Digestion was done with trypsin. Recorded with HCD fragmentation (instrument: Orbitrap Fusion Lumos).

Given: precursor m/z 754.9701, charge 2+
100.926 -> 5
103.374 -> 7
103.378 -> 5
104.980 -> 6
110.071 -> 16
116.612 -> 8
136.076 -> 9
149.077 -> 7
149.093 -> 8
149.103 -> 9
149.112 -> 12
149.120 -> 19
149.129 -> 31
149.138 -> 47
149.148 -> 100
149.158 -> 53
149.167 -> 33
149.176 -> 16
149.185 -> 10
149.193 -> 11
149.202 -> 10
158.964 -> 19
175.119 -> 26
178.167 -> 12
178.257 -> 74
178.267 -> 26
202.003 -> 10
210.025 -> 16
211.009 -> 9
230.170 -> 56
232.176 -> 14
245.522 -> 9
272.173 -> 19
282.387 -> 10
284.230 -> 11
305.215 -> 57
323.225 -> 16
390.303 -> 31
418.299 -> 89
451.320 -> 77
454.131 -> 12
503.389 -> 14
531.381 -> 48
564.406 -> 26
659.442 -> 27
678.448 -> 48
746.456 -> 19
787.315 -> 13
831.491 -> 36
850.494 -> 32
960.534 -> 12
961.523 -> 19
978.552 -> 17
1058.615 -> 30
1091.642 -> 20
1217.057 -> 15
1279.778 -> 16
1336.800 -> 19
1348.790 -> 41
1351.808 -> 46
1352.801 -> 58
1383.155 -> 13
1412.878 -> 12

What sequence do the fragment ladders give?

The neutral mass is 1507.926 Da for the 2+ precursor at m/z 754.9701.

y series, read from the C-terminus, starting from water plus a proton (19.018):
y1 451.320: +432.302 = K(+304.21)
y2 564.406: +113.086 = L/I
y3 678.448: +114.042 = N
y5 850.494: +172.046 = possibly D + G
y6 978.552: +128.058 = Q
y7 1091.642: +113.090 = L/I
From: last y ion; to: whole peptide (MH+); difference: 417.29 = L/I with the terminal +304.21

Reading the b ions from the N-terminus, with a proton (1.007) as the start:
b1 418.299: +417.292 = L/I with the terminal +304.21
b2 531.381: +113.082 = L/I
b3 659.442: +128.061 = Q
b5 831.491: +172.049 = possibly D + G
b7 1058.615: +227.124 = possibly A + R, or L/I + N, or Q + V
From the last b ion to the whole peptide (MH+, less water): 432.31 = K(+304.21)

Putting the steps together: [TMTpro]-LLQ[gap 172.049]NLK[TMTpro]. This is not a full sequence. L = Leu or Ile.

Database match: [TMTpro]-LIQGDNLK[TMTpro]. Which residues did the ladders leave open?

172.049 = GD (calculated 172.048)
Calculated mass 1507.922 Da; observed 1507.926 Da.

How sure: confident
Matched peaks:
305.215 → cleaved tag
390.303 → a1+
418.299 → b1+
451.320 → y1+
503.389 → a2+
531.381 → b2+
564.406 → y2+
659.442 → b3+
678.448 → y3+
746.456 → p-NH3++
831.491 → b5+
850.494 → y5+
960.534 → y6-H2O+
961.523 → y6-NH3+
978.552 → y6+
1058.615 → b7+
1091.642 → y7+